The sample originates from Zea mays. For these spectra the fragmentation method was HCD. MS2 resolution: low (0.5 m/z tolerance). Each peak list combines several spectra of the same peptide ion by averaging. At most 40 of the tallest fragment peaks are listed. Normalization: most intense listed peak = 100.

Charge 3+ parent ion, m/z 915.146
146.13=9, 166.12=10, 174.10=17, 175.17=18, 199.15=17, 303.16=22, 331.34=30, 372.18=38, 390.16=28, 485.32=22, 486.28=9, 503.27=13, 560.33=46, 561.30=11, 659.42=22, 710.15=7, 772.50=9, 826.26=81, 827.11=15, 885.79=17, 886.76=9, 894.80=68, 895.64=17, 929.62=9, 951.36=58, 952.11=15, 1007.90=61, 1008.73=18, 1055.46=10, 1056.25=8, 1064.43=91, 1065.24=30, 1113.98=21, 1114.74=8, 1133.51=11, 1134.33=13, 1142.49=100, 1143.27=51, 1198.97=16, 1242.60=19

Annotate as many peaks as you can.
y1 +R 175.17
y2 +R 331.34
y2 2+ 166.12
y13 2+ 826.26
y14 2+ +H 894.80
y15 2+ +L 951.36
y16 2+ +L 1007.90
y17 2+ +L 1064.43
y17 3+ 710.15
y18 2+ +V 1113.98
y19 2+ +G 1142.49
y20 2+ +L 1198.97
y21 2+ +S 1242.60

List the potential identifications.
MESLGVLLLHPFNAYLEQELDRR (0.99)

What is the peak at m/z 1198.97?
The peak at m/z 1198.97 belongs to y20 2+, i.e. the last 20 residues (LGVLLLHPFNAYLEQELDRR), charge 2+.

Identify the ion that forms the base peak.
Peak m/z 1142.49 -> y19 2+: the last 19 residues (GVLLLHPFNAYLEQELDRR), charge 2+.

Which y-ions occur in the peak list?
y1, y2, y13, y14, y15, y16, y17, y18, y19, y20 and y21.